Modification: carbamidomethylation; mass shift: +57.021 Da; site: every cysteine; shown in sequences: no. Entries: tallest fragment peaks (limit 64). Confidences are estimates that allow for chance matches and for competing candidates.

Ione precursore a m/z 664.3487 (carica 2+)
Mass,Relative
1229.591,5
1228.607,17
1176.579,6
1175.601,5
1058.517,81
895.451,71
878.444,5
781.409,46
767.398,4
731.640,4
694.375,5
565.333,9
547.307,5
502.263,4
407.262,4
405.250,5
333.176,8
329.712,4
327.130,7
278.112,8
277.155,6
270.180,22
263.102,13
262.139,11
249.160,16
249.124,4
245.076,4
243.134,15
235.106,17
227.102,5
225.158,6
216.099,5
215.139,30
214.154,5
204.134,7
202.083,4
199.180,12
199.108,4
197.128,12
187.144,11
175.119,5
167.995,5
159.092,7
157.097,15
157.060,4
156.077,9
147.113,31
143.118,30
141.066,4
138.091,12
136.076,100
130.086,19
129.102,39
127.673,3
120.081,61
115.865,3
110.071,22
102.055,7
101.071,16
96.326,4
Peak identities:
y_1	147.113
y_3	407.262
y_5	565.333
y_6	694.375
y_7	781.409
y_8	895.451
y_9	1058.517
y_11	1228.607
b_2	157.097
b_3	270.180
y_1-NH3	130.086
a_2	129.102
internal-NS	202.083
internal-TF	249.124
internal-LY-CO	249.160
internal-LY	277.155
internal-YN	278.112
Imm-E	102.055
Imm-F	120.081
Imm-Y	136.076
Peptide: VGLYNSEGTFLK
Match probability: 0.99
PTMs: none | Calculated mass: 1326.6820 Da | Precursor mass error: +0.7 ppm | Cleavages seen: 9 of 11 | Order taken from the database: G8-T9, F10-L11

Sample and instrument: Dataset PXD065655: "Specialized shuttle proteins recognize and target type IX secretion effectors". The sample comes from Flavobacterium johnsoniae. Sample details: strain: CJ1827 (streptomycin-resistant derivative of ATCC 17061); material: cell lysate; medium: Casitone Yeast Extract (CYE); extract: anti-GFP co-immunoprecipitation after DSSO cross-linking. The proteins underwent trypsin digestion. Acquisition was done on Q Exactive Plus. Where isotope peaks gave a fragment's charge, it was converted to its singly charged m/z.